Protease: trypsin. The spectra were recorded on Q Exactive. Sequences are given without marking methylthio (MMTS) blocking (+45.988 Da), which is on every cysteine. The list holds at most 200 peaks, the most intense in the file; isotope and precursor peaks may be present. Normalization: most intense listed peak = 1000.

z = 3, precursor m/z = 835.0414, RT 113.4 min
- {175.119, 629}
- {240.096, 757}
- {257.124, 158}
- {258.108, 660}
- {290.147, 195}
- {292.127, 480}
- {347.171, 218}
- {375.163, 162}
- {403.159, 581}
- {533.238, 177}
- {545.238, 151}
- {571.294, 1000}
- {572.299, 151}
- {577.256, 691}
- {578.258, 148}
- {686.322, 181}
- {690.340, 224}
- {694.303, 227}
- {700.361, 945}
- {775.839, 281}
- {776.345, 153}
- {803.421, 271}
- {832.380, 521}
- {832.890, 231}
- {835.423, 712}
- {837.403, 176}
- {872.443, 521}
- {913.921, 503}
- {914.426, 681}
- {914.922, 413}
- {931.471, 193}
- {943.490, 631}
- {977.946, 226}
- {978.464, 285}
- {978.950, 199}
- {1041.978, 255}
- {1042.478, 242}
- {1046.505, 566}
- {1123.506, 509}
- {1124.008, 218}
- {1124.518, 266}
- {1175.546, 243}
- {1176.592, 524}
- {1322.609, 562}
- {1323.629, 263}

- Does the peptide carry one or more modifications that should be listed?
  Modifications to report: none.

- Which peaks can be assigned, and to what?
  175.119 [y1 +R], 571.294 [y5], 686.322 [y6 +D], 694.303 [y12 2+], 775.839 [y13 2+ +Y], 832.380 [y14 2+ +I], 913.921 [y15 2+ +Y], 977.946 [y16 2+ +Q], 1041.978 [y17 2+ +Q], 1123.506 [y18 2+ +Y], 258.108 [b2 +EQ], 240.096 [b2-H2O], 403.159 [b3-H2O], 257.124 [int(QQ)], 292.127 [int(QY)], 572.299 [y5 isotope], 776.345 [y13 2+ isotope], 914.426 [y15 2+ isotope], 914.922 [y15 2+ 2nd isotope], 1042.478 [y17 2+ isotope], 1124.008 [y18 2+ isotope], 1124.518 [y18 2+ 2nd isotope]

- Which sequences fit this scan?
  - EQYQQYIYGCIRPEDGHTTR	0.99